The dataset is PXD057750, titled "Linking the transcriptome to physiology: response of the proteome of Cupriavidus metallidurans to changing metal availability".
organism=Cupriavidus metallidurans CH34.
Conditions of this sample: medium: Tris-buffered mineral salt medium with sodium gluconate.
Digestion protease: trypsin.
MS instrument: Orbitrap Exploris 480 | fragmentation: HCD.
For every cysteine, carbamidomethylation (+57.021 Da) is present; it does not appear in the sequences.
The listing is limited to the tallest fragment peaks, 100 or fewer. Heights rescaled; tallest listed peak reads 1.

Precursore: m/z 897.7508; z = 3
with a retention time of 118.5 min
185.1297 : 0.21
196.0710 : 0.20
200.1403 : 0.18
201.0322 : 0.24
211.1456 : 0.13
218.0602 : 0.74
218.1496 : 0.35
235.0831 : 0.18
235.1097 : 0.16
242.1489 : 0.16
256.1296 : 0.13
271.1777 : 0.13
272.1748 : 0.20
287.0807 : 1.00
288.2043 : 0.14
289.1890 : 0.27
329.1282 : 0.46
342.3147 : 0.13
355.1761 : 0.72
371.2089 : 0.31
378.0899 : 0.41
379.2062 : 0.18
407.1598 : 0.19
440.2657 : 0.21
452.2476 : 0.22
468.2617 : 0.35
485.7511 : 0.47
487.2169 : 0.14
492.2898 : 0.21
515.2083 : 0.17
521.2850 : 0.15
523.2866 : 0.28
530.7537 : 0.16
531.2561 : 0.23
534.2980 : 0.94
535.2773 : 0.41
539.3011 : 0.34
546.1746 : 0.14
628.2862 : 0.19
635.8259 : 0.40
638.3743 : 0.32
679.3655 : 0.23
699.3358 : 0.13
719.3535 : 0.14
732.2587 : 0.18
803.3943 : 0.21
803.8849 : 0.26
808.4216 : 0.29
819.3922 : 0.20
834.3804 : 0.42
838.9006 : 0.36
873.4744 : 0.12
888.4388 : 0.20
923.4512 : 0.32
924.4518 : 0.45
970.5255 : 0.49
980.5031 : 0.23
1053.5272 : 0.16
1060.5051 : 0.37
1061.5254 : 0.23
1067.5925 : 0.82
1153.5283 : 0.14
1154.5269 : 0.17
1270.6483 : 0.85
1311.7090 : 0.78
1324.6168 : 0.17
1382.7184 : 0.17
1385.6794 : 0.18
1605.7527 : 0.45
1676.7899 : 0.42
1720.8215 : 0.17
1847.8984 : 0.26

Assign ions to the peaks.
mz,ion
218.15,y2 +AK
289.19,y3 +A
452.25,y4 +Y
523.29,y5 +A
679.37,y7 +GV
808.42,y8 +E
923.45,y9 +D
1060.51,y10 +H
530.75,y10^2
1270.65,y12 +PL
635.83,y12^2
1385.68,y13 +D
1605.75,y15 +GY
803.39,y15^2
1676.79,y16 +A
838.90,y16^2
888.44,y17^2 +V
980.50,y19^2 +IA
218.06,b2 +GC
378.09,b3 +C
546.17,b5 +PA
732.26,b6 +W
200.14,y2-18
271.18,y3-18
242.15,int(AVA)
329.13,int(CPA)
355.18,int(PAW)
371.21,int(AWI)
468.26,int(PAWI)
515.21,int(CPAW)
539.30,int(PAWIA)

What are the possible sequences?
GCCPAWIAVAGYDPLHDEGVAYAAK (99%)

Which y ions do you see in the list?
y2, y3, y4, y5, y7, y8, y9, y10, y12, y13, y15, y16, y17 and y19.

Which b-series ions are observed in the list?
b2, b3, b5 and b6.